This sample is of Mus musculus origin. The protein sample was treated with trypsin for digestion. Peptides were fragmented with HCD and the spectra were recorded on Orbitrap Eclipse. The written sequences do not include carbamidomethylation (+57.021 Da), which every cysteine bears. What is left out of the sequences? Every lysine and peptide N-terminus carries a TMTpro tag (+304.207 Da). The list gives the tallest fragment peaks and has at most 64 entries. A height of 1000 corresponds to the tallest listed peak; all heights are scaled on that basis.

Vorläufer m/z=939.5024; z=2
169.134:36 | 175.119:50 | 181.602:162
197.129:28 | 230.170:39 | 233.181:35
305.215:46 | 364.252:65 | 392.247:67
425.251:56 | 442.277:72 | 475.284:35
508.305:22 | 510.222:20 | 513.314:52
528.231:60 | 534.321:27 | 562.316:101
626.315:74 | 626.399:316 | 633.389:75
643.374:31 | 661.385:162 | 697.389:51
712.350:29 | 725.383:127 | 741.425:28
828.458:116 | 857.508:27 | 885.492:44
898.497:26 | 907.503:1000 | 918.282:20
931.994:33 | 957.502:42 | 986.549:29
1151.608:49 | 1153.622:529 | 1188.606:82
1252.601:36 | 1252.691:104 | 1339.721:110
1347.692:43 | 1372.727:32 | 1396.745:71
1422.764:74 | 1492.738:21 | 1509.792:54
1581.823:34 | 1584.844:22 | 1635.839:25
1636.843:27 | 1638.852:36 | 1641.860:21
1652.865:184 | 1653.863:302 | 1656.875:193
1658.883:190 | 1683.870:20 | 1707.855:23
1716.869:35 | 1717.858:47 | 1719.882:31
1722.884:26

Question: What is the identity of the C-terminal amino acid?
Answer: Arginine (R).

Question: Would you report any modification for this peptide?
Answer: Yes, oxidation on M2.

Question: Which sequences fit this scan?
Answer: SM(ox)SVPVESDIAPVAR [very strong, 99%]

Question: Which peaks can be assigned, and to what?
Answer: 175.119 = y1; 305.215 = intact tag; 364.252 = a1; 392.247 = b1; 425.251 = y4-NH3; 442.277 = y4; 475.284 = b2-CH4SO; 513.314 = y5; 528.231 = int. PVESD; 562.316 = b3-CH4SO; 626.315 = b3; 626.399 = y6; 661.385 = b4-CH4SO; 697.389 = a4; 725.383 = b4; 741.425 = y7; 828.458 = y8; 857.508 = b6-CH4SO; 907.503 = precursor-CH4SO^2; 957.502 = y9; 986.549 = b7-CH4SO; 1153.622 = y11; 1188.606 = b9-CH4SO; 1252.601 = b9; 1252.691 = y12; 1339.721 = y13; 1372.727 = b11-CH4SO; 1422.764 = y14-CH4SO

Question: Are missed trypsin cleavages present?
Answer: None present.

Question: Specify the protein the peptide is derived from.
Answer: Alpha-2-macroglobulin (A2M, Q7SIH1, Bos taurus), residues 525 to 539.